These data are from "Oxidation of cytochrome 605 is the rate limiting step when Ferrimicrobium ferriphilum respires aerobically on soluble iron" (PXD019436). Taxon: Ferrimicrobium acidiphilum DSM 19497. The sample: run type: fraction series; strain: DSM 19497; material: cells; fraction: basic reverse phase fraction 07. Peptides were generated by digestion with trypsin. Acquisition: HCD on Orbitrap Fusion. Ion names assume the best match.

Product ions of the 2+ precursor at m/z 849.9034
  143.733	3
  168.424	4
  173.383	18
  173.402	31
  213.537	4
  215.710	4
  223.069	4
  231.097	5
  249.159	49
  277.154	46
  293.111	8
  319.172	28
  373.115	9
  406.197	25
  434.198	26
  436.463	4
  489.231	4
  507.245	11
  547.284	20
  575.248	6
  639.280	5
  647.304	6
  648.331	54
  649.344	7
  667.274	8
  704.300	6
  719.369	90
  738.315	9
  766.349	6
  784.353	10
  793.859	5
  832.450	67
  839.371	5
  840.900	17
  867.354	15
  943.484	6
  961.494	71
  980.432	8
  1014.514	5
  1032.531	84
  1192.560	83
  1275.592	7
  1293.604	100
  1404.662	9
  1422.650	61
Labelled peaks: 319.172 is y3, 434.198 is y4, 547.284 is y5, 648.331 is y6, 719.369 is y7, 832.450 is y8, 961.494 is y9, 1032.531 is y10, 1192.560 is y11, 1293.604 is y12, 647.304 is y12^2, 1422.650 is y13, 277.154 is b2, 406.197 is b3, 507.245 is b4, 667.274 is b5, 738.315 is b6, 867.354 is b7, 980.432 is b8, 943.484 is y9-H2O, 1014.514 is y10-H2O, 1275.592 is y12-H2O, 784.353 is y14-H2O^2, 489.231 is b4-H2O, 249.159 is a2, 639.280 is a5, 840.900 is parent-H2O^2, 231.097 is int(ET), 293.111 is int(YE)
Rank 1: LYETC[+57.0215]AELATIDGSR
Reliability: 99%
Mods: carbamidomethylation on C5
Molecular formula: C71H115N19O27S
Calculated monoisotopic mass: 1697.7931 Da
Residues whose order the peaks leave open: L1-Y2, G13-R15